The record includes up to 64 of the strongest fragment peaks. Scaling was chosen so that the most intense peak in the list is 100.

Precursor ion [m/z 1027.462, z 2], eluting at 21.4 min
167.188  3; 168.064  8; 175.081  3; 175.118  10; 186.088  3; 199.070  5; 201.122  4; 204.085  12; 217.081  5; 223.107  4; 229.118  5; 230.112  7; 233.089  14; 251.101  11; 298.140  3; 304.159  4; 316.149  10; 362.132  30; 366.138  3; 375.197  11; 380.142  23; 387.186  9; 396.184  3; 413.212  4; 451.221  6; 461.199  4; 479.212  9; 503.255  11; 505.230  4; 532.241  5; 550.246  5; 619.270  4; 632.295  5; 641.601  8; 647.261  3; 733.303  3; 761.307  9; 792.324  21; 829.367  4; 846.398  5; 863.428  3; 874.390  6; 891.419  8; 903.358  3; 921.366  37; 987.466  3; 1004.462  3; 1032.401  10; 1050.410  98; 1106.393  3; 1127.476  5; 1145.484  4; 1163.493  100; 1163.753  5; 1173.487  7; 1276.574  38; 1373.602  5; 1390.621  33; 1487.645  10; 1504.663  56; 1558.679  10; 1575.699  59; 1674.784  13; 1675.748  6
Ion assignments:
- 175.118: y1
- 304.159: y2
- 375.197: y3
- 503.255: y4
- 632.295: y5
- 792.324: y6
- 921.366: y7
- 1050.410: y8
- 1163.493: y9
- 1276.574: y10
- 1390.621: y11
- 1504.663: y12
- 1575.699: y13
- 251.101: b2
- 380.142: b3
- 479.212: b4
- 550.246: b5
- 891.419: b8
- 903.358: y7-18
- 1032.401: y8-18
- 1145.484: y9-18
- 1373.602: y11-17
- 1487.645: y12-17
- 1558.679: y13-17
- 829.367: y14-17^2
- 233.089: b2-18
- 362.132: b3-18
- 461.199: b4-18
- 532.241: b5-18
- 647.261: b6-17
- 761.307: b7-17
- 874.390: b8-17
- 987.466: b9-17
- 223.107: a2
- 186.088: int. AN
- 199.070: int. SE-18
- 201.122: int. EV-28
- 217.081: int. SE
- 229.118: int. EV
- 298.140: int. SEV-18
- 316.149: int. SEV
- 387.186: int. SEVA
- 413.212: int. ANNL
Candidate: YSEVANNLIEEC[+57.0215]EQAER [secure]
Modified residues: carbamidomethylation on C12
Explained intensity: 86%
Bonds covered: 15 of 16
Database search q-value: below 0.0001

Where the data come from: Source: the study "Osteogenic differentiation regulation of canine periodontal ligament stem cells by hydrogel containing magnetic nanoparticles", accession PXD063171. The origin of the sample is Canis lupus lupus. The study tests whether an injectable silk fibroin hydrogel containing magnetic nanohydroxyapatite and/or osteogenic growth peptide promotes osteogenic differentiation of canine periodontal ligament stem cells. Proteomics of cells cultured with the different hydrogel formulations was used to identify the signalling pathways involved. Sample details: material: periodontal ligament stem cells. The sample was digested using trypsin. Instrument = Q Exactive.